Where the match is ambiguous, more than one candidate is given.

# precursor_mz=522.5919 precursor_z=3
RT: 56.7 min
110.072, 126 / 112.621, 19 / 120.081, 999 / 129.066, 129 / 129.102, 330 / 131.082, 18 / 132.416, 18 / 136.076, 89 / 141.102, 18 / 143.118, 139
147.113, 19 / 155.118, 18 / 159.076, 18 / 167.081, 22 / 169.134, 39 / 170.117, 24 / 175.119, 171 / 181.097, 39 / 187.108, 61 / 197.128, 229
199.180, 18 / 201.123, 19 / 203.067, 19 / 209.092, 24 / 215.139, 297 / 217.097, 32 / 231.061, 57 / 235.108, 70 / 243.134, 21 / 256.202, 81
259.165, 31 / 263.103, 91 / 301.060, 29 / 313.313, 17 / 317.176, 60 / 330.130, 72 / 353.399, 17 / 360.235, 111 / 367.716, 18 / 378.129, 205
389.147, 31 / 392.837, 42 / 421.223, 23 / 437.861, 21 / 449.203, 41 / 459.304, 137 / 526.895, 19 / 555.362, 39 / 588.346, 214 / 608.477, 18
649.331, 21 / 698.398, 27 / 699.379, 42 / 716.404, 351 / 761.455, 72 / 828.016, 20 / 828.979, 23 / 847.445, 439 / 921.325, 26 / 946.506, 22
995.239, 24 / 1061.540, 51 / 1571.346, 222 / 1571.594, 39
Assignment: EIFDDVMQEVGKR - 99%
Elemental formula: C67H108N18O23S
Mass error: -1.1 ppm
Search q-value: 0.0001
Species: Schistosoma mansoni
Measured neutral mass: 1564.754 Da
Assigned peaks: 120.081 imm(F), 175.119 y1, 203.067 DD-28 internal, 215.139 a2, 231.061 DD internal, 235.108 FD-28 internal, 243.134 b2, 263.103 FD internal, 330.130 DDV internal, 360.235 y3, 378.129 FDD internal, 389.147 MQE internal, 459.304 y4, 588.346 y5, 698.398 y6-18, 699.379 y6-17, 716.404 y6, 847.445 y7, 946.506 y8, 1061.540 y9

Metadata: The biological source of the sample is Schistosoma mansoni. Sample details: material: esophageal fragment; time: adult, 45 days after mouse infection. Digested with trypsin.